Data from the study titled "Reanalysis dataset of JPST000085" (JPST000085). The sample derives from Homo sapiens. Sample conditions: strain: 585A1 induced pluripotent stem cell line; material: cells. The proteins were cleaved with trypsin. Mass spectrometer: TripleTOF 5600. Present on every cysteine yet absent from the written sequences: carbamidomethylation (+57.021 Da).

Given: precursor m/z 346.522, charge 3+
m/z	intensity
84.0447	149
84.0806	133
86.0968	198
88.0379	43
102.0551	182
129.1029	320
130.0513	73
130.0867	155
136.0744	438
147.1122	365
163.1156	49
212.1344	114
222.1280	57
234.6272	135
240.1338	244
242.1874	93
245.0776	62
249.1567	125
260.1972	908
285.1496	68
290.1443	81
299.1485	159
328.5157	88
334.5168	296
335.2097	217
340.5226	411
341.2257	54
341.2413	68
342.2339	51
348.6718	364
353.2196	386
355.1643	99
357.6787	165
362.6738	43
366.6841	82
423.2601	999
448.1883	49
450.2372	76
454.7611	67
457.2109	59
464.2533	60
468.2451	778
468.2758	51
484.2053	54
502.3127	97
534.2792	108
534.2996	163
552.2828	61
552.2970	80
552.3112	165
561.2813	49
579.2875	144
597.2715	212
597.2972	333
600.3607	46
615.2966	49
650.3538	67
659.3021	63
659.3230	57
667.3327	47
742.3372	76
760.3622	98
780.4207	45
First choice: EKLDEYIK
Confidence: 99%
Other possibilities: -
Modifications: none; Monoisotopic mass: 1036.5441 Da; Explained intensity: 67%; Protein: N-acetylgalactosaminyltransferase 7 (GALNT7, Q86SF2); Position in protein: 256-263; Organism: Homo sapiens; Order not fixed by the main ion series: none
Assignments: immonium E-H2O (84.0447) | immonium K-NH3 (84.0806) | immonium L/I (86.0968) | immonium D (88.0379) | a1 (102.0551) | y1-H2O (129.1029) | y1-NH3 (130.0867) | immonium Y (136.0744) | y1 (147.1122) | y3^2+ (212.1344) | b4-H2O^2+ (234.6272) | b2-H2O (240.1338) | y2-H2O (242.1874) | internal-DE (245.0776) | y2 (260.1972) | b5-H2O^2+ (299.1485) | p-H2O^3+ (340.5226) | b3-H2O (353.2196) | y3 (423.2601) | y7^2+ (454.7611) | b4-H2O (468.2451) | y4-H2O (534.2996) | y4 (552.2970) | b5-H2O (597.2972) | b5 (615.2966) | y5 (667.3327) | b6-H2O (760.3622) | y6 (780.4207)